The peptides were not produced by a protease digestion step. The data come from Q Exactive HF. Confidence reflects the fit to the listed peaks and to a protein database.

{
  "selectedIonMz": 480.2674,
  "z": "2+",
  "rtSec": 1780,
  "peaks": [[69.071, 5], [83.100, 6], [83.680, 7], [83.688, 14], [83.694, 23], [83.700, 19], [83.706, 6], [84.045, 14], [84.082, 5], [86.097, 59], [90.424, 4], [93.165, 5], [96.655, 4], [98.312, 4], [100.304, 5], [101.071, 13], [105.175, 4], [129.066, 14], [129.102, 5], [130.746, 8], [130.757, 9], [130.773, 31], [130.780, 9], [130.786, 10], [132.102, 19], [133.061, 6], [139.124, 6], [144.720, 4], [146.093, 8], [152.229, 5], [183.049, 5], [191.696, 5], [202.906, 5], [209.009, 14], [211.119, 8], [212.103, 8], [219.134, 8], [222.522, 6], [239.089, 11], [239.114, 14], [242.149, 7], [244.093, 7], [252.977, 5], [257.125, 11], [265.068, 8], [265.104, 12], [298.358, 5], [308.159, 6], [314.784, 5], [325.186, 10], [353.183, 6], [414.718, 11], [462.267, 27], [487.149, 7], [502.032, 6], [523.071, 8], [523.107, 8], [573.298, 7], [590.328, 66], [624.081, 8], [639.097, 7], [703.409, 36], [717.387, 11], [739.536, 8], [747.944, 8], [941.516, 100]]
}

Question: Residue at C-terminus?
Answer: Residue: leucine or isoleucine (L/I).

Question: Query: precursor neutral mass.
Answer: First m/z − 1.00728, then × 2: 958.520 Da.

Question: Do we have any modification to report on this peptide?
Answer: No, none.

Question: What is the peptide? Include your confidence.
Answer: QQIQRSSL
ID confidence: good, 95%

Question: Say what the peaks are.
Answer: imm Q-NH3 84.045, imm L/I 86.097, a1 101.071, y1 132.102, y2 219.134, b2-H2O 239.114, b2 257.125, b3-NH3 353.183, b7^2+ 414.718, y4 462.267, y5-NH3 573.298, y5 590.328, y6 703.409

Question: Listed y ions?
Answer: y1, y2, y4, y5 and y6.

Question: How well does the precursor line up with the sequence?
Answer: Computed m/z 480.2671, giving +0.7 ppm error.

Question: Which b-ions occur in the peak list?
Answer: b2 and b7.

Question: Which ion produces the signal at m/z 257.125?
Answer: The peak at m/z 257.125 comes from b2, that is, the first 2 residues (QQ), charge 1+.